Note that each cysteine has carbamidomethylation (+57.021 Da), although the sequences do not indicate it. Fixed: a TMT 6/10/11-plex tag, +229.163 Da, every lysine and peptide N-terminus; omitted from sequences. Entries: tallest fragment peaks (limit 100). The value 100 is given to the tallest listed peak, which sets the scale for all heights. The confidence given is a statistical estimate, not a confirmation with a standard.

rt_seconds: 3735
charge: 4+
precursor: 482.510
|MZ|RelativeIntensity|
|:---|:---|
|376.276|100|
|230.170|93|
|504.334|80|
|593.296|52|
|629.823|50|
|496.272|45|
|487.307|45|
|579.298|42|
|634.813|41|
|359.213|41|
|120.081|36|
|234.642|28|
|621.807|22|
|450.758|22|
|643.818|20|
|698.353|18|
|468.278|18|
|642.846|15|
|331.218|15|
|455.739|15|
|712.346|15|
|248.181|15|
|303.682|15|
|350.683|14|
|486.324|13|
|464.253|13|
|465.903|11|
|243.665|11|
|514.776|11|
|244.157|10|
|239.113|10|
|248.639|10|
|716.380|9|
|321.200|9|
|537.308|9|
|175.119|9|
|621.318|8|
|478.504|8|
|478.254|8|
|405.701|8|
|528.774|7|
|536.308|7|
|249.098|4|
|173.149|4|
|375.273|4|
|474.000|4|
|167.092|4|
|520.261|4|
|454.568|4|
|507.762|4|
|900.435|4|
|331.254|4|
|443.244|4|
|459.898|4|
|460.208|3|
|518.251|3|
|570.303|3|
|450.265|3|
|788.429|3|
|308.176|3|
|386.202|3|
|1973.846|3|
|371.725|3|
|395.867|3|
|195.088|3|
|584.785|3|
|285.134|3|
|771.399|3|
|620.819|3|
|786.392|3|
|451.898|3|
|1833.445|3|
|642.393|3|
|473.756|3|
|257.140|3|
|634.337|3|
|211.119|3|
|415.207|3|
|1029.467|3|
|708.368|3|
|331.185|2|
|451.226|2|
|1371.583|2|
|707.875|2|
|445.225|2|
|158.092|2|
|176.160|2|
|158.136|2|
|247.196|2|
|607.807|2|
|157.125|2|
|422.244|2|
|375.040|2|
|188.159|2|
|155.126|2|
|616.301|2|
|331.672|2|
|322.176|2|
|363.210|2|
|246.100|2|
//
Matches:
1. EHFGAREETHQK (99%)
Mods: only the fixed ones | Elemental formula: C78[13C]8H133N23[15N]2O25 | Calculated monoisotopic mass: 1926.0114 Da | Matched intensity: 65% | Bonds covered: 11 of 11 | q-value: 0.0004 | From protein: CAP-Gly domain-containing linker protein 1 (CLIP1, P30622) | Location: 575-586 | Organism: Homo sapiens | Observed mass: 1926.011 Da | Stretches of unproven order: none
What each peak is: immonium F = 120.081, int TH-28 = 211.119, cleaved tag = 230.170, int TH = 239.113, y2-17^2+ = 244.157, b2^2+ = 248.639, int HF-28 = 257.140, int HF = 285.134, y3^2+ = 321.200, b3^2+ = 322.176, a1 = 331.218, b4^2+ = 350.683, b1 = 359.213, y4-17^2+ = 363.210, y4^2+ = 371.725, y1 = 376.276, b5^2+ = 386.202, b8^3+ = 395.867, b6-17^2+ = 455.739, b6^2+ = 464.253, a2 = 468.278, parent-17^4+ = 478.254, parent-17^4+ iso1 = 478.504, y2-18 = 486.324, y2-17 = 487.307, b2 = 496.272, y2 = 504.334, b7-17^2+ = 520.261, b7^2+ = 528.774, y7-17^2+ = 570.303, b8-17^2+ = 584.785, b8^2+ = 593.296, y9-17^2+ = 634.337, b9-18^2+ = 634.813, y9^2+ = 642.846, b9^2+ = 643.818, b10^2+ = 712.346, y10^2+ = 716.380, b5 = 771.399

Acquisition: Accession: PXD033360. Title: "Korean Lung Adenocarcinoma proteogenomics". Organism(s): Homo sapiens. The sample: material: lung tissue; clinical group: never-smoker lung adenocarcinoma without EGFR or ALK alteration; extract: tryptic peptides, high-pH reversed-phase fraction, global proteome; fraction: 2. Protease: trypsin. The instrument in this experiment was Q Exactive; ions were fragmented by HCD.